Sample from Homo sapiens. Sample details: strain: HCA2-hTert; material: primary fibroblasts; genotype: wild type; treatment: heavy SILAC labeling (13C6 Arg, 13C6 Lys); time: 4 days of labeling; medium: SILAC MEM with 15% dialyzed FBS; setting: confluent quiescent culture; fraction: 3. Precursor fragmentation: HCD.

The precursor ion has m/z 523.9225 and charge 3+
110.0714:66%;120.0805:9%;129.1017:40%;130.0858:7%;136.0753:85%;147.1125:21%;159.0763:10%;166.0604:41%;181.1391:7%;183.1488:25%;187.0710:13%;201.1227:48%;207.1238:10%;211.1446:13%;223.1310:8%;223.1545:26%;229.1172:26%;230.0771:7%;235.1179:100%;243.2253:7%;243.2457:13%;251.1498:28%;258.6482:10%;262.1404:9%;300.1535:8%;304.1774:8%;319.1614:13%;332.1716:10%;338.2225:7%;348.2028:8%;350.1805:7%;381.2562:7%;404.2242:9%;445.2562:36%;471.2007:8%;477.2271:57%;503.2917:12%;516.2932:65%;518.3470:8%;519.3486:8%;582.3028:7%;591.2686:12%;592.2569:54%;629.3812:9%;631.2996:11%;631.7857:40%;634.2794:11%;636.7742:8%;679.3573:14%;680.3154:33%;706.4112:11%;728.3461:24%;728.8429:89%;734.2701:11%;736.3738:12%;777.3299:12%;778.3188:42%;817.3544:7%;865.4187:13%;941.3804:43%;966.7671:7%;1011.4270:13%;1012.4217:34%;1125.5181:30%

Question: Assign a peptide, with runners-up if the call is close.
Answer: IPPHLAYGEN[+0.9840]GTGDK, probability 99%

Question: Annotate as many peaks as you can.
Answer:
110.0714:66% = imm(H);120.0805:9% = ?;129.1017:40% = y(1)-H2O;130.0858:7% = y(1)-NH3;136.0753:85% = imm(Y);147.1125:21% = y(1);159.0763:10% = int GT;166.0604:41% = ?;181.1391:7% = ?;183.1488:25% = a(2);187.0710:13% = int GE;201.1227:48% = ?;207.1238:10% = int PH-CO;211.1446:13% = b(2);223.1310:8% = b(4)^2;223.1545:26% = int HL-CO;229.1172:26% = ?;230.0771:7% = ?;235.1179:100% = int PH;243.2253:7% = ?;243.2457:13% = ?;251.1498:28% = int HL;258.6482:10% = ?;262.1404:9% = y(2);300.1535:8% = ?;304.1774:8% = ?;319.1614:13% = y(3);332.1716:10% = int PPH;338.2225:7% = ?;348.2028:8% = int PHL;350.1805:7% = ?;381.2562:7% = ?;404.2242:9% = ?;445.2562:36% = b(4);471.2007:8% = y(9)^2;477.2271:57% = y(5);503.2917:12% = ?;516.2932:65% = int PPHLA;518.3470:8% = ?;519.3486:8% = ?;582.3028:7% = int PHLAY;591.2686:12% = ?;592.2569:54% = y(6);629.3812:9% = b(6);631.2996:11% = ?;631.7857:40% = y(12)^2;634.2794:11% = ?;636.7742:8% = ?;679.3573:14% = int PPHLAY;680.3154:33% = y(13)^2;706.4112:11% = ?;728.3461:24% = ?;728.8429:89% = y(14)^2;734.2701:11% = ?;736.3738:12% = ?;777.3299:12% = ?;778.3188:42% = y(8);817.3544:7% = ?;865.4187:13% = ?;941.3804:43% = y(9);966.7671:7% = ?;1011.4270:13% = ?;1012.4217:34% = y(10);1125.5181:30% = y(11)